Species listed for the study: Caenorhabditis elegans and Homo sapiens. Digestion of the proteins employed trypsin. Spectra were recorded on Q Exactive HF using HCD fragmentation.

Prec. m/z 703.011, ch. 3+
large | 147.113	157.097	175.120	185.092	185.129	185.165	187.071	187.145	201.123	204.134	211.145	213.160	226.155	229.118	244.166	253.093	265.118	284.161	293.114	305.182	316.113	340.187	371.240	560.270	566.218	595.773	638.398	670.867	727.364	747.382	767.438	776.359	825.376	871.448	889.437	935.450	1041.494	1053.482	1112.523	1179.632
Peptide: SPEHDPIILSGTHVM(+15.99)EGSGK
Conf.: very likely
Modified residues: oxidation on M15; Chemical formula: C89H143N25O32S; Intensity explained: 21%; Bonds covered: 6 of 19; From protein: Calcium-transporting ATPase (mca-3, O76832); Taxon: Caenorhabditis elegans; Measured neutral mass: 2106.011 Da
Peak labels: 147.11 y1, 566.22 b5, 185.09 b2, 776.36 b7, 157.10 a2, 204.13 y2, 560.27 y6-CH4SO, 889.44 b8, 1041.49 y11-CH4SO